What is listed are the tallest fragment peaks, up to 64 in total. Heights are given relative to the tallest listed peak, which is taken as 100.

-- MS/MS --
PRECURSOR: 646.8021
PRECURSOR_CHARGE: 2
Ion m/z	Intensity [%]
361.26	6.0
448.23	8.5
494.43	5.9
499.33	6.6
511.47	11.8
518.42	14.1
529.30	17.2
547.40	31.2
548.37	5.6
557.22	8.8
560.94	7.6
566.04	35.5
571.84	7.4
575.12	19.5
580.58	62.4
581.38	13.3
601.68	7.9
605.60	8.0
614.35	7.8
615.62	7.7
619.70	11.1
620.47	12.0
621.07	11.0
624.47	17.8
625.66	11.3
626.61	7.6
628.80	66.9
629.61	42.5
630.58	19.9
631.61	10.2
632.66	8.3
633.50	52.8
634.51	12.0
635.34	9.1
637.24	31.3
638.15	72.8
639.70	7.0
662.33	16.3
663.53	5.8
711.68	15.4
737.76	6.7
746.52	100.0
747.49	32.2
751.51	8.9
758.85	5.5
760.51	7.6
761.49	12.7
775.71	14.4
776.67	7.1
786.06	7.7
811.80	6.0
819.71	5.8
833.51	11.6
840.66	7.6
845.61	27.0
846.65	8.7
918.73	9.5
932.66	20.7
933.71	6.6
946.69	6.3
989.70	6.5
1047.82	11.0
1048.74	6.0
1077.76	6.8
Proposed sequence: GSTDSVLDDVER
Certainty: near certain
Other possibilities: -
PTMs: none
Formula: C51H85N15O24
Bonds covered: 7 of 11
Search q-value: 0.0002
Neutral mass: 1291.590 Da
Identified fragments: 518.42 [y4], 633.50 [y5], 746.52 [y6], 845.61 [y7], 932.66 [y8], 575.12 [y10++], 361.26 [b4], 448.23 [b5], 547.40 [b6], 989.70 [b10], 529.30 [b6-H2O], 638.15 [precursor-H2O++], 548.37 [b6 13C], 634.51 [y5 13C], 747.49 [y6 13C], 846.65 [y7 13C], 933.71 [y8 13C]

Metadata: The origin of the sample is Selaginella moellendorffii. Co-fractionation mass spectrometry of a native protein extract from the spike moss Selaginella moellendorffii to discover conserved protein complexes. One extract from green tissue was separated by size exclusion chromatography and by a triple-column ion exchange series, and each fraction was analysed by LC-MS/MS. Sample conditions: run type: fraction series; material: green tissue; extract: native protein extract, size exclusion chromatography; fraction: SEC fraction 06. Digestion: trypsin. MS used: Orbitrap Fusion Lumos. Low-resolution MS/MS; allow 0.5 m/z on fragment masses.